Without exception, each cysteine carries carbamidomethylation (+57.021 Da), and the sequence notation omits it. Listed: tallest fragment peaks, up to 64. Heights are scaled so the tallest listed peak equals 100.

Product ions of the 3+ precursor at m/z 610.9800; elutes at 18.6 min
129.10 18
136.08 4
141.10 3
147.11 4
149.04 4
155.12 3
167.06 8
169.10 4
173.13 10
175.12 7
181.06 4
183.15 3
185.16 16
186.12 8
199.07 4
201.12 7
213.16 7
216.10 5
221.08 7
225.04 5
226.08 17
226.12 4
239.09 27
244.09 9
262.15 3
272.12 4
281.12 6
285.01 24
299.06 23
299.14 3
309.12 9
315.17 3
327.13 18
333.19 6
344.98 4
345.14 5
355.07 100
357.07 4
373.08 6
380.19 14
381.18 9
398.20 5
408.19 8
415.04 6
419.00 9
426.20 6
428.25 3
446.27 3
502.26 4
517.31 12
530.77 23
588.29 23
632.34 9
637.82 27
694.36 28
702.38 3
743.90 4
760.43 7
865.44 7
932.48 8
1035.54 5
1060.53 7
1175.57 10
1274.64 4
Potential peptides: {"ENTVIVDGAGDKDAIASR": "99%"}
Formula: C75H127N23O30; Theoretical neutral mass: 1829.9119 Da; Precursor error: +3.4 ppm; Bonds covered: 15 of 17
Peak labels: 175.12 (y1) | 216.10 (a2) | 226.08 (b2-H2O) | 244.09 (b2) | 262.15 (y2) | 272.12 (internal-VDG) | 315.17 (internal-NTV) | 327.13 (b3-H2O) | 333.19 (y3) | 345.14 (b3) | 426.20 (b4-H2O) | 428.25 (internal-NTVI) | 446.27 (y4) | 502.26 (y10²⁺) | 517.31 (y5) | 530.77 (y11²⁺) | 588.29 (y12²⁺) | 632.34 (y6) | 637.82 (y13²⁺) | 694.36 (y14²⁺) | 743.90 (y15²⁺) | 760.43 (y7) | 932.48 (y9) | 1060.53 (y11) | 1175.57 (y12) | 1274.64 (y13)

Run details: Taxonomy: Roseburia intestinalis L1-82. Recorded for this sample: strain: L1-82; genome: PRJNA30005; medium: YCFA with 0.5% acetylated galactoglucomannan; time: mid-exponential phase. The protease here was trypsin. The instrument was Q Exactive, and the fragmentation method was HCD.